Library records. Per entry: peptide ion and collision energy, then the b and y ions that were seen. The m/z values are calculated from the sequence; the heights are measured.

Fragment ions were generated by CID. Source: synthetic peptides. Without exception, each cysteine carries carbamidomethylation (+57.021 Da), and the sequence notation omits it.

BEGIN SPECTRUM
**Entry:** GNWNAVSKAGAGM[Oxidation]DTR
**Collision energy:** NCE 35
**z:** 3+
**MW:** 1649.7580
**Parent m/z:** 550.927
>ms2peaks
172.072 (2) "b2"
175.119 (3) "y1"
196.100 (1) "y3 2+"
269.618 (2) "y4 2+"
276.167 (19) "y2"
298.129 (5) "y5 2+"
333.647 (9) "y6 2+"
358.151 (7) "b3"
362.158 (11) "y7 2+"
391.194 (8) "y3"
397.677 (6) "y8 2+"
429.217 (10) "b8 2+"
461.724 (15) "y9 2+"
472.194 (10) "b4"
493.246 (16) "b10 2+"
505.240 (43) "y10 2+"
528.765 (100) "b11 2+"
538.229 (79) "y4"
543.231 (21) "b5"
554.774 (1) "y11 2+"
557.275 (4) "b12 2+"
590.293 (34) "y12 2+"
595.250 (49) "y5"
630.793 (12) "b13 2+"
642.299 (12) "b6"
647.314 (56) "y13 2+"
666.288 (16) "y6"
688.307 (22) "b14 2+"
723.309 (30) "y7"
729.331 (8) "b7"
738.830 (6) "b15 2+"
740.354 (48) "y14 2+"
794.346 (8) "y8"
797.376 (2) "y15 2+"
857.426 (4) "b8"
922.441 (1) "y9"
928.464 (8) "b9"
985.485 (4) "b10"
1009.473 (1) "y10"
1056.522 (2) "b11"
1113.544 (1) "b12"
END SPECTRUM

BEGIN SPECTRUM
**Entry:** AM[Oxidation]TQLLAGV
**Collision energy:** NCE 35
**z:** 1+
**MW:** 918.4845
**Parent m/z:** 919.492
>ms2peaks
320.127 (2) "b3"
359.229 (2) "y4"
448.186 (4) "b4"
472.313 (6) "y5"
561.270 (19) "b5"
600.372 (2) "y6"
674.354 (51) "b6"
701.419 (7) "y7"
745.391 (100) "b7"
802.413 (47) "b8"
848.455 (1) "y8"
END SPECTRUM

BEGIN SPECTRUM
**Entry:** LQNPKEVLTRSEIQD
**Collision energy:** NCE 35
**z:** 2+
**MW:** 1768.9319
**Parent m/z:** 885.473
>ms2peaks
262.103 (3) "y2"
356.193 (9) "b3"
375.187 (2) "y3"
405.229 (1) "b7 2+"
453.246 (1) "b4"
504.230 (1) "y4"
512.295 (1) "b9 2+"
581.341 (2) "b5"
590.346 (1) "b10 2+"
591.262 (2) "y5"
595.307 (1) "y10 2+"
633.862 (5) "b11 2+"
659.354 (10) "y11 2+"
698.383 (36) "b12 2+"
707.880 (22) "y12 2+"
710.383 (12) "b6"
747.363 (18) "y6"
754.925 (40) "b13 2+"
764.902 (38) "y13 2+"
809.452 (22) "b7"
818.954 (100) "b14 2+"
848.411 (25) "y7"
922.536 (10) "b8"
961.495 (44) "y8"
1023.583 (5) "b9"
1060.563 (32) "y9"
1179.684 (7) "b10"
1189.606 (27) "y10"
1266.716 (4) "b11"
1317.701 (7) "y11"
1395.759 (15) "b12"
1414.754 (44) "y12"
1508.843 (11) "b13"
1528.797 (10) "y13"
END SPECTRUM

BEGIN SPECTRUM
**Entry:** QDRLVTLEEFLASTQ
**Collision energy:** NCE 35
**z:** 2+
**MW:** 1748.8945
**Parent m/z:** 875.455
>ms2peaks
244.093 (1) "b2"
248.124 (3) "y2"
335.156 (17) "y3"
400.194 (2) "b3"
406.193 (18) "y4"
478.264 (1) "b8 2+"
513.278 (5) "b4"
519.277 (21) "y5"
542.785 (4) "b9 2+"
612.346 (45) "b5"
616.320 (14) "b10 2+"
666.346 (18) "y6"
672.862 (24) "b11 2+"
708.380 (40) "b12 2+"
713.394 (14) "b6"
751.896 (11) "b13 2+"
753.912 (1) "y13 2+"
795.388 (22) "y7"
802.420 (11) "b14 2+"
811.425 (2) "y14 2+"
826.478 (46) "b7"
924.431 (25) "y8"
955.521 (40) "b8"
1037.515 (10) "y9"
1084.563 (32) "b9"
1138.563 (25) "y10"
1231.632 (45) "b10"
1237.631 (3) "y11"
1344.716 (78) "b11"
1350.715 (1) "y12"
1415.753 (100) "b12"
1502.785 (34) "b13"
1506.816 (1) "y13"
1603.833 (10) "b14"
1621.843 (1) "y14"
END SPECTRUM

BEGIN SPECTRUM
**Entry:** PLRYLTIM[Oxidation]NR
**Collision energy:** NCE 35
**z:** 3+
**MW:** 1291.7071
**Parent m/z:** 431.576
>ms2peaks
175.119 (5) "y1"
184.126 (2) "b3 2+"
211.144 (4) "b2"
218.602 (2) "y3 2+"
265.658 (3) "b4 2+"
275.144 (16) "y4 2+"
289.162 (17) "y2"
322.200 (32) "b5 2+"
325.668 (9) "y5 2+"
367.245 (8) "b3"
372.724 (100) "b6 2+"
382.210 (2) "y6 2+"
429.266 (1) "b7 2+"
436.197 (42) "y3"
463.742 (1) "y7 2+"
502.784 (4) "b8 2+"
530.309 (6) "b4"
541.792 (29) "y8 2+"
549.281 (43) "y4"
559.805 (2) "b9 2+"
598.334 (64) "y9 2+"
643.393 (21) "b5"
650.329 (30) "y5"
744.440 (26) "b6"
763.413 (1) "y6"
857.524 (3) "b7"
926.476 (1) "y7"
1004.560 (1) "b8"
END SPECTRUM

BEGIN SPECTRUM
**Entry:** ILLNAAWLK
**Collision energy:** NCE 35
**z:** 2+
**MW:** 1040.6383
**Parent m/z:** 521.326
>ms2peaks
147.113 (1) "y1"
227.175 (35) "b2"
259.160 (1) "y4 2+"
260.197 (8) "y2"
340.259 (7) "b3"
408.242 (9) "y7 2+"
446.276 (8) "y3"
454.302 (5) "b4"
464.784 (5) "y8 2+"
517.313 (1) "y4"
525.340 (1) "b5"
588.350 (12) "y5"
596.377 (2) "b6"
702.393 (32) "y6"
782.456 (3) "b7"
815.477 (100) "y7"
895.540 (4) "b8"
928.561 (6) "y8"
END SPECTRUM

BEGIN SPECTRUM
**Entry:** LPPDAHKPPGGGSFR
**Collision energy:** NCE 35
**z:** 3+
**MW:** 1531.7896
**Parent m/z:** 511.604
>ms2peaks
175.119 (1) "y1"
205.113 (1) "y3 2+"
211.144 (5) "b2"
233.624 (1) "y4 2+"
262.135 (1) "y5 2+"
308.197 (1) "b3"
316.164 (1) "b6 2+"
322.187 (1) "y2"
339.172 (1) "y7 2+"
380.211 (1) "b7 2+"
387.698 (19) "y8 2+"
409.219 (1) "y3"
423.224 (1) "b4"
428.737 (1) "b8 2+"
451.746 (3) "y9 2+"
466.241 (1) "y4"
477.264 (1) "b9 2+"
494.261 (3) "b5"
505.775 (7) "b10 2+"
520.275 (1) "y10 2+"
523.262 (1) "y5"
534.285 (1) "b11 2+"
555.794 (8) "y11 2+"
580.284 (1) "y6"
606.312 (1) "b13 2+"
613.307 (3) "y12 2+"
631.320 (2) "b6"
661.834 (100) "y13 2+"
677.337 (2) "y7"
710.360 (4) "y14 2+"
759.415 (4) "b7"
774.389 (8) "y8"
856.468 (1) "b8"
902.484 (1) "y9"
1039.543 (1) "y10"
1110.580 (1) "y11"
END SPECTRUM

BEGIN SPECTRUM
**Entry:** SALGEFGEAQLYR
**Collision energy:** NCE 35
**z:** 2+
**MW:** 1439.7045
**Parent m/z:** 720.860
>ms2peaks
272.160 (5) "b3"
329.182 (3) "b4"
338.182 (30) "y2"
390.206 (1) "y6 2+"
418.717 (1) "y7 2+"
451.266 (29) "y3"
458.225 (16) "b5"
492.251 (5) "y8 2+"
556.772 (1) "y9 2+"
579.325 (32) "y4"
585.283 (8) "y10 2+"
605.293 (22) "b6"
641.825 (88) "y11 2+"
650.362 (44) "y5"
662.314 (6) "b7"
677.344 (2) "y12 2+"
779.405 (22) "y6"
791.357 (17) "b8"
836.426 (100) "y7"
862.394 (16) "b9"
983.495 (100) "y8"
990.453 (19) "b10"
1103.537 (30) "b11"
1112.537 (16) "y9"
1169.559 (40) "y10"
1266.600 (19) "b12"
1282.643 (3) "y11"
1353.680 (1) "y12"
END SPECTRUM

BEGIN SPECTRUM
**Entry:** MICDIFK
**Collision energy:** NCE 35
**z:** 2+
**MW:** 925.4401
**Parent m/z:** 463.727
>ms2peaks
147.113 (1) "y1"
245.132 (18) "b2"
294.181 (2) "y2"
341.665 (1) "y5 2+"
398.207 (1) "y6 2+"
405.162 (3) "b3"
407.265 (3) "y3"
520.189 (2) "b4"
522.292 (6) "y4"
633.273 (1) "b5"
682.323 (100) "y5"
780.342 (3) "b6"
795.407 (12) "y6"
END SPECTRUM

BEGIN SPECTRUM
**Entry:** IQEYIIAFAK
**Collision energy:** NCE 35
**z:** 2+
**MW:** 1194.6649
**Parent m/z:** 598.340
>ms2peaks
218.150 (2) "y2"
242.150 (25) "b2"
275.173 (1) "y5 2+"
365.218 (6) "y3"
371.193 (10) "b3"
436.255 (11) "y4"
477.768 (1) "y8 2+"
534.256 (6) "b4"
541.798 (12) "y9 2+"
549.340 (16) "y5"
647.340 (5) "b5"
662.424 (10) "y6"
760.424 (5) "b6"
825.487 (27) "y7"
831.461 (4) "b7"
954.529 (100) "y8"
978.529 (3) "b8"
1049.567 (2) "b9"
1082.588 (3) "y9"
END SPECTRUM